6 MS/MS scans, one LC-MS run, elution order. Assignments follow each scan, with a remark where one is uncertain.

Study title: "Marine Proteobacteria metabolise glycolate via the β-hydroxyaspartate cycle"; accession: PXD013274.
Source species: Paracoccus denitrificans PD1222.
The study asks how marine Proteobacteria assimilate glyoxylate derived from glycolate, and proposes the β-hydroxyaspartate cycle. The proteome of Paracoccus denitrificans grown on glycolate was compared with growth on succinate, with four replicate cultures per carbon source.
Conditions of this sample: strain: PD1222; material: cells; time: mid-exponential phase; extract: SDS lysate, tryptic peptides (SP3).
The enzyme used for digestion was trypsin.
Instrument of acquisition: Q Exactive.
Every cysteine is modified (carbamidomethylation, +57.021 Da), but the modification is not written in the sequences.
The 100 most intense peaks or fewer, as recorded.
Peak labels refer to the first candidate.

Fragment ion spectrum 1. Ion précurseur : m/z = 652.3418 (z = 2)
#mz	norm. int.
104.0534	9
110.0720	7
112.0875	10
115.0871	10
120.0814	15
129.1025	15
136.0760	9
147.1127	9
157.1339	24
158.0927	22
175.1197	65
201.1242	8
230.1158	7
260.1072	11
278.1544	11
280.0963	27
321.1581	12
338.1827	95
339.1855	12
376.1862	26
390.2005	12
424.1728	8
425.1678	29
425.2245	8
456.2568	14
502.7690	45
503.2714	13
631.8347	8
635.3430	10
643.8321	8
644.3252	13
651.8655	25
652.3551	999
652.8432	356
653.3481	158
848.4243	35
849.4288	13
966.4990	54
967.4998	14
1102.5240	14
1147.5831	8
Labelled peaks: y_1 +R 175.1197, y_2 +Y 338.1827, y_6 2+ 376.1862, y_7 +P 848.4243, y_8 2+ +R 502.7690, b_4 456.2568, b_9 966.4990, y_1-NH3 158.0927, y_2-NH3 321.1581, y_9-NH3 1102.5240, a_2 157.1339, p-NH3 2+ 643.8321, imm. R-NH3 112.0875, imm. Y 136.0760, y_2 M+1 339.1855, y_8 2+ M+1 503.2714, y_7 M+1 849.4288, b_9 M+1 967.4998
Peptide call: IADRPNIGEYR
Chance of being right: 0.99
Bonds covered: 5 of 10
Neutral mass: 1302.669 Da

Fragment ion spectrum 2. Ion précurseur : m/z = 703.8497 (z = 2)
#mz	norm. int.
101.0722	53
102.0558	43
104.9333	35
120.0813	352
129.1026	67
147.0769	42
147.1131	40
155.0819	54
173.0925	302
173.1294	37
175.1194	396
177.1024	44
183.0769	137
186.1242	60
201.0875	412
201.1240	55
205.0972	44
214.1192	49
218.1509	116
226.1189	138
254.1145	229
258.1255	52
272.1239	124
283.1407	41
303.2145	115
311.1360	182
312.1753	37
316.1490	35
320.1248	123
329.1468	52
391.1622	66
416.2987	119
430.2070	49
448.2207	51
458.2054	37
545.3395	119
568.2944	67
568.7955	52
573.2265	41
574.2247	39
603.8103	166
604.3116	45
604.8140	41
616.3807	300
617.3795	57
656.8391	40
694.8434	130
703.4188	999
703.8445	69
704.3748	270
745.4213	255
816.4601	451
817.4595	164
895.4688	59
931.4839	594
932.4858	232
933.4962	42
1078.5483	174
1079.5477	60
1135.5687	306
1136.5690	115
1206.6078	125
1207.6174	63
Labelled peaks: y_1 +R 175.1194, y_2 +K 303.2145, y_3 +I 416.2987, y_4 +E 545.3395, y_5 +A 616.3807, y_6 +E 745.4213, y_7 +A 816.4601, y_8 +D 931.4839, y_9 +F 1078.5483, y_10 +G 1135.5687, y_10 2+ 568.2944, y_11 +A 1206.6078, y_11 2+ 603.8103, b_2 +EA 201.0875, b_3 +A 272.1239, b_4 +G 329.1468, b_2-H2O 183.0769, b_3-H2O 254.1145, b_4-H2O 311.1360, b_5-H2O 458.2054, b_6-H2O 573.2265, a_1 102.0558, a_2 173.0925, p-H2O 2+ 694.8434, int(GF-CO) 177.1024, int(GF) 205.0972, int(GFD) 320.1248, int(AGFD) 391.1622, imm. F 120.0813, y_10 2+ M+1 568.7955, y_11 2+ M+1 604.3116, y_11 2+ M+2 604.8140, y_5 M+1 617.3795, y_7 M+1 817.4595, y_8 M+1 932.4858, y_8 M+2 933.4962, y_9 M+1 1079.5477, y_10 M+1 1136.5690, y_11 M+1 1207.6174
Peptide call: EAAGFDAEAEIKR
Chance of being right: 0.99
Bonds covered: 11 of 12
Neutral mass: 1405.685 Da

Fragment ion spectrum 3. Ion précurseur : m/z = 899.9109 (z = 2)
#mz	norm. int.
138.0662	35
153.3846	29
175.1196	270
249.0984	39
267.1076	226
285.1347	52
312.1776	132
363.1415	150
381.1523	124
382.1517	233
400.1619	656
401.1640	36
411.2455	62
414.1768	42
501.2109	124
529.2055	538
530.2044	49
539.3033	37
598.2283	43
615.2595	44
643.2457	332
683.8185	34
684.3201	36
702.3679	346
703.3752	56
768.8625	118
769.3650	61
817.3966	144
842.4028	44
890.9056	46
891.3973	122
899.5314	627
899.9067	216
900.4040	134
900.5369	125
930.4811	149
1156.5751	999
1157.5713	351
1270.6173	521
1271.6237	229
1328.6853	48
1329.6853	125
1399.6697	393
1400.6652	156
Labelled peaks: y_1 +R 175.1196, y_2 +H 312.1776, y_3 +V 411.2455, y_4 +Q 539.3033, y_5 +Y 702.3679, y_6 +D 817.3966, y_7 +L 930.4811, y_9 +PE 1156.5751, y_10 +N 1270.6173, y_11 +E 1399.6697, y_12 2+ +H 768.8625, y_13 2+ +F 842.4028, b_3 +DFH 400.1619, b_4 +E 529.2055, b_5 +N 643.2457, b_3-H2O 382.1517, a_4 501.2109, p-H2O 2+ 890.9056, p-NH3 2+ 891.3973, p 2+ 899.9067, int(HE-H2O) 249.0984, int(HE) 267.1076, int(FH) 285.1347, int(HEN-H2O) 363.1415, int(HEN) 381.1523, int(FHE) 414.1768, b_3 M+1 401.1640, b_4 M+1 530.2044, y_5 M+1 703.3752, y_12 2+ M+1 769.3650, p 2+ M+1 900.4040, y_9 M+1 1157.5713, y_10 M+1 1271.6237, y_11 M+1 1400.6652
Peptide call: DFHENPELDYQVHR
Chance of being right: 0.99
Bonds covered: 12 of 13
Neutral mass: 1797.807 Da

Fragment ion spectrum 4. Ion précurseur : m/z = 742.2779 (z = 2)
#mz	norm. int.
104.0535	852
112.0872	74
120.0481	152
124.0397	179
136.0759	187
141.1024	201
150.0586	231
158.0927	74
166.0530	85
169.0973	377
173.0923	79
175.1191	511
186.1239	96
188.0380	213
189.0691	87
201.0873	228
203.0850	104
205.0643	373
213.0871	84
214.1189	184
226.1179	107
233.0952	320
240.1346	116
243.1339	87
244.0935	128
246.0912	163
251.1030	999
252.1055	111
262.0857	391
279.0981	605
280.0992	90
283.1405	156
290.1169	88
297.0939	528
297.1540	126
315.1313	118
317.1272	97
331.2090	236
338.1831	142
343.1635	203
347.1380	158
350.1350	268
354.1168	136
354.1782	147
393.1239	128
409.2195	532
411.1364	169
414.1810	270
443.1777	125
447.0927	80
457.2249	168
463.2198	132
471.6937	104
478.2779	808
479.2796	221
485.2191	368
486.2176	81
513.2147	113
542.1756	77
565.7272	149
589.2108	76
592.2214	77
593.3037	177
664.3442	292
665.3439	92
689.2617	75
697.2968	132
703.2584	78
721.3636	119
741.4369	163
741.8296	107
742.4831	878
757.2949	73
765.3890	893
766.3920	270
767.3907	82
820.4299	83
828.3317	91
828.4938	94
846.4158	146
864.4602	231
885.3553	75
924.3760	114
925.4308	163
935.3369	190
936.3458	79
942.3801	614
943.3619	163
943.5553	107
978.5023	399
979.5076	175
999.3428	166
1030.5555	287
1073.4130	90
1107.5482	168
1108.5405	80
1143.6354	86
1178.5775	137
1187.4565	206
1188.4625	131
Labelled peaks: y_1 +M 150.0586, y_2 +M(ox) 297.0939, y_3 +G 354.1168, y_4 +G 411.1364, y_5 +M 542.1756, y_10 999.3428, b_2 +AP 169.0973, b_3 +A 240.1346, b_4 +G 297.1540, b_5 +G 354.1782, b_6 +M 485.2191, b_8 +PD 697.2968, b_9 +M 828.3317, b_10 +G 885.3553, b_11 +G 942.3801, b_12 +M 1073.4130, b_14 +GG 1187.4565, y_2-CH4SO 233.0952, y_3-CH4SO 290.1169, y_4-CH4SO 347.1380, y_4-H2O 393.1239, y_7-CH4SO 592.2214, y_10-CH4SO 935.3369, b_11-H2O 924.3760, a_2 141.1024, a_6 457.2249, int(PAG) 226.1179, int(GGM) 246.0912, int(GGM(ox)) 262.0857, int(PAGG) 283.1405, int(AGGM) 317.1272, int(PAGGM) 414.1810, int(PDMGGM) 589.2108, imm. M 104.0535, y_10-CH4SO M+1 936.3458, b_14 M+1 1188.4625
Peptide call: APAGGMPDMGGMGGM(ox)M
Chance of being right: 0.80
Could also be: APAGGMPDMGGMGGMM(ox) - 0.15
The doubt is over which residue is modified.
Neutral mass: 1482.541 Da

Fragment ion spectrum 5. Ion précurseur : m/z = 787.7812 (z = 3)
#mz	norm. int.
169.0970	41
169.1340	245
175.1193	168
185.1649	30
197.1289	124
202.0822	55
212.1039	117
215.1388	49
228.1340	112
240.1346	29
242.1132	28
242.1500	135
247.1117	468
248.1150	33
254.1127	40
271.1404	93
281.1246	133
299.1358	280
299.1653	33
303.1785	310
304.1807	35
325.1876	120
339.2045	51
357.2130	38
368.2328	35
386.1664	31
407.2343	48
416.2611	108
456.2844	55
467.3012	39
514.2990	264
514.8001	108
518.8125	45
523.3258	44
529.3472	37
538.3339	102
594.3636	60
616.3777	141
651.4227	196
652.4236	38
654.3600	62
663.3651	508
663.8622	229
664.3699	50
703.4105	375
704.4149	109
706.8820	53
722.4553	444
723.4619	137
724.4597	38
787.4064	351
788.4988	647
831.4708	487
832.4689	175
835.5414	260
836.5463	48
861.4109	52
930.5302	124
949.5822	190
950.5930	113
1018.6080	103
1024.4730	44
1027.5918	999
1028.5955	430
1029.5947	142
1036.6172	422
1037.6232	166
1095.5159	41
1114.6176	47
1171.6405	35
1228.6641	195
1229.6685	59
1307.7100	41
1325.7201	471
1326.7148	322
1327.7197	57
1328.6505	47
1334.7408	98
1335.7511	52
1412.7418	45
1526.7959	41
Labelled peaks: y_1 +R 175.1193, y_3 +GA 303.1785, y_4 +I 416.2611, y_5 +L 529.3472, y_6 +S 616.3777, y_7 +S 703.4105, y_8 +Q 831.4708, y_9 +V 930.5302, y_10 +P 1027.5918, y_10 2+ 514.2990, y_11 +S 1114.6176, y_12 +G 1171.6405, y_13 +G 1228.6641, y_14 +P 1325.7201, y_14 2+ 663.3651, y_15 +S 1412.7418, y_15 2+ 706.8820, y_16 +N 1526.7959, b_4 368.2328, b_5 +V 467.3012, b_6 +A 538.3339, b_7 +L 651.4227, b_8 +A 722.4553, b_9 +L 835.5414, b_10 +N 949.5822, b_11 +S 1036.6172, b_11 2+ 518.8125, b_15 1334.7408, y_8-H2O 2+ 407.2343, y_14-H2O 1307.7100, y_14-H2O 2+ 654.3600, b_11-H2O 1018.6080, int(PA) 169.0970, int(PV-CO) 169.1340, int(PV) 197.1289, int(NS) 202.0822, int(PGG) 212.1039, int(LN) 228.1340, int(PAA) 240.1346, int(SPG) 242.1132, int(AAV) 242.1500, int(NSP-H2O) 281.1246, int(NSP) 299.1358, int(PVQ) 325.1876, int(PAAV) 339.2045, int(PAAVAL) 523.3258, y_3 M+1 304.1807, y_10 2+ M+1 514.8001, b_7 M+1 652.4236, y_14 2+ M+1 663.8622, y_14 2+ M+2 664.3699, y_7 M+1 704.4149, b_8 M+1 723.4619, b_8 M+2 724.4597, y_8 M+1 832.4689, b_9 M+1 836.5463, b_10 M+1 950.5930, y_10 M+1 1028.5955, y_10 M+2 1029.5947, b_11 M+1 1037.6232, y_13 M+1 1229.6685, y_14 M+1 1326.7148, y_14 M+2 1327.7197, b_15 M+1 1335.7511
Peptide call: KPAAVALALNSPGGSPVQSSLIGAR
Chance of being right: 0.99
Bonds covered: 20 of 24
Neutral mass: 2360.322 Da

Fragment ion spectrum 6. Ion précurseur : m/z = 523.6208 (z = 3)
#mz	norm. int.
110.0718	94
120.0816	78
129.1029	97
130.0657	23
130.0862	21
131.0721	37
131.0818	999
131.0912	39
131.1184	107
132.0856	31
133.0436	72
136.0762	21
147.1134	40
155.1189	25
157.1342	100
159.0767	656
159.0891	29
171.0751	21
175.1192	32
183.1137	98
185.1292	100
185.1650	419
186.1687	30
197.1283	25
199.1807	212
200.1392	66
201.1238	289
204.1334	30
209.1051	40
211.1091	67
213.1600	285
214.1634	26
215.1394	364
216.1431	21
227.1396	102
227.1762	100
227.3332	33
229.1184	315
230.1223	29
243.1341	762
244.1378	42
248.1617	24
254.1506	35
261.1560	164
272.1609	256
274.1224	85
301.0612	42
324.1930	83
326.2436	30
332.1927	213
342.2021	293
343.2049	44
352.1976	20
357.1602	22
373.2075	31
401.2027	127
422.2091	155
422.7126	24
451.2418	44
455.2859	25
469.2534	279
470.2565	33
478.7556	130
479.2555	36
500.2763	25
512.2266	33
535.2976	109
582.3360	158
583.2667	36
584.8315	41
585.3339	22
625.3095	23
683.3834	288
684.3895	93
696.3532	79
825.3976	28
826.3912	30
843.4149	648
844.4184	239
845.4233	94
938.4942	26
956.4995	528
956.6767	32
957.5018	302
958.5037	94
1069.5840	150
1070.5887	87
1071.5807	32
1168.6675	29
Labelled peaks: y_1 +K 147.1134, y_2 +G 204.1334, y_3 +G 261.1560, y_3 2+ 131.0818, y_4 +A 332.1927, y_5 +H 469.2534, y_6 +L 582.3360, y_7 +T 683.3834, y_8 +C 843.4149, y_8 2+ 422.2091, y_9 +L 956.4995, y_9 2+ 478.7556, y_10 +I 1069.5840, y_10 2+ 535.2976, y_11 +V 1168.6675, y_11 2+ 584.8315, b_2 +SA 159.0767, b_3 +L 272.1609, b_4 +E 401.2027, b_5 +V 500.2763, y_1-H2O 129.1029, y_1-NH3 130.0862, y_8-H2O 825.3976, y_8-NH3 826.3912, y_9-H2O 938.4942, b_3-H2O 254.1506, a_4 373.2075, int(AL-CO) 157.1342, int(AL) 185.1292, int(VI-CO) 185.1650, int(TL-H2O) 197.1283, int(IL-CO) 199.1807, int(EV-CO) 201.1238, int(HA) 209.1051, int(EV-H2O) 211.1091, int(VI) 213.1600, int(TL) 215.1394, int(IL) 227.1762, int(EV) 229.1184, int(LE) 243.1341, int(LC) 274.1224, int(LEV-H2O) 324.1930, int(VIL) 326.2436, int(LEV) 342.2021, int(TLH) 352.1976, int(LEVI) 455.2859, int(CTLH) 512.2266, imm. H 110.0718, imm. C(cam) 133.0436, int(VI-CO) M+1 186.1687, int(VI) M+1 214.1634, int(TL) M+1 216.1431, int(EV) M+1 230.1223, int(LE) M+1 244.1378, int(LEV) M+1 343.2049, y_8 2+ M+1 422.7126, y_5 M+1 470.2565, y_9 2+ M+1 479.2555, y_11 2+ M+1 585.3339, y_7 M+1 684.3895, y_8 M+1 844.4184, y_8 M+2 845.4233, y_9 M+1 957.5018, y_9 M+2 958.5037, y_10 M+1 1070.5887
Peptide call: SALEVILCTLHAGGK
Chance of being right: 0.99
Bonds covered: 13 of 14
Neutral mass: 1567.841 Da